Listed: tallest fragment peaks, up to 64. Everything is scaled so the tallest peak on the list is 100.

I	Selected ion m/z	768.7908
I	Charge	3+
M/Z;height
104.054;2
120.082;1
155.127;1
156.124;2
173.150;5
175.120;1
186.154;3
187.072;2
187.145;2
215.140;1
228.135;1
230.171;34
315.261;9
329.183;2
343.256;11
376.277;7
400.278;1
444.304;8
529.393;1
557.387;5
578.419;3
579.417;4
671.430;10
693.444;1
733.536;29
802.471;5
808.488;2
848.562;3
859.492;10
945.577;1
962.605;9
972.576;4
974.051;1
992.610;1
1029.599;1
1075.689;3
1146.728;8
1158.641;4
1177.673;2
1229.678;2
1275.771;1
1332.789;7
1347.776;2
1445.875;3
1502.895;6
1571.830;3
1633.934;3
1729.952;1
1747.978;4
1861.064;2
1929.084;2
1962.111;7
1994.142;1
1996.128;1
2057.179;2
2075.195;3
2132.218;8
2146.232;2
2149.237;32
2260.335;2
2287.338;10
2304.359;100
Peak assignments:
immonium M 104.054
internal GE 187.072
internal TL-CO 187.145
internal TL 215.140
internal LN 228.135
intact tag 230.171
a1 315.261
internal TLN 329.183
b1 343.256
y1 376.277
b2 444.304
a3 529.393
b3 557.387
b4 671.430
y2 733.536
b5 802.471
y3 848.562
b6 859.492
y4-NH3 945.577
y4 962.605
b7 972.576
b8 1029.599
y5 1075.689
y6 1146.728
b9 1158.641
b10 1229.678
y7 1275.771
y8 1332.789
y9 1445.875
y10 1502.895
b13 1571.830
y11 1633.934
y12 1747.978
y13 1861.064
b14 1929.084
y14 1962.111
precursor 2304.359
Suggested sequence: (tmt)-ITLNMGLGEAINDK(tmt)K(tmt) 0.99
Calculated monoisotopic mass: 2303.3491 Da
Explained intensity: 77%
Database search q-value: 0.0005
From protein: Large ribosomal subunit protein uL5 (rplE, Q0K631)
Location: 35-49
Species: Cupriavidus necator
Precursor neutral mass: 2303.351 Da
Order taken from the database: none

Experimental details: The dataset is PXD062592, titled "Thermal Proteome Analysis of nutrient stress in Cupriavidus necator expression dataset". The analysed material came from Cupriavidus necator H16. Recorded for this sample: strain: H16; material: cells. Enzyme: trypsin. These spectra were measured on Q Exactive. The peak lists were processed by MaxQuant, which moves fragments of known charge to their 1+ m/z.